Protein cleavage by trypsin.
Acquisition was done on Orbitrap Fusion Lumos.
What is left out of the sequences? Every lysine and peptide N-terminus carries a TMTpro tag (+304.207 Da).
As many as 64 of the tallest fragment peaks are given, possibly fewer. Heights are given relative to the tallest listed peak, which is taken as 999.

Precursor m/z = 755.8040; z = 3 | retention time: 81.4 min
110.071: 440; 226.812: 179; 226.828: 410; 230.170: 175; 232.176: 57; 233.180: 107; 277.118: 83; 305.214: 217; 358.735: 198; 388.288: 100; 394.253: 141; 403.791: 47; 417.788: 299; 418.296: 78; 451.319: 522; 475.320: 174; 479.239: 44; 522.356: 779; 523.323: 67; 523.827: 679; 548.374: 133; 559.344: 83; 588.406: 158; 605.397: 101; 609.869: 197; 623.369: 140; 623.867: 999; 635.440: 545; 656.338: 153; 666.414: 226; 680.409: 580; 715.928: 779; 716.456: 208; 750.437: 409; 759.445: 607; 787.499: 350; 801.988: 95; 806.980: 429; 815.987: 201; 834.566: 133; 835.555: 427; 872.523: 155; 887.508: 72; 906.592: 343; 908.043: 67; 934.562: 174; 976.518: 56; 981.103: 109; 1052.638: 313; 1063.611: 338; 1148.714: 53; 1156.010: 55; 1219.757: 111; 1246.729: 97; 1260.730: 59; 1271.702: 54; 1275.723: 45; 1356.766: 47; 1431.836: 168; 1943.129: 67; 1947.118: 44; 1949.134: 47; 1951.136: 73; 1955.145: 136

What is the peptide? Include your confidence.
{"PKPDAEIASLLAK": 0.99}

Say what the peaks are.
305.21 is tag ion | 417.79 is b2++ | 451.32 is y1+ | 522.36 is y2+ | 523.83 is b4++ | 559.34 is b5++ | 623.87 is b6++ | 635.44 is y3+ | 680.41 is b7++ | 715.93 is b8++ | 750.44 is b9-H2O++ | 759.45 is b9++ | 806.98 is b10-H2O++ | 815.99 is b10++ | 834.57 is b2+ | 835.56 is y5+ | 872.52 is b11++ | 906.59 is y6+ | 908.04 is b12++ | 1148.71 is y8+ | 1219.76 is y9+ | 1246.73 is b6+ | 1431.84 is y11+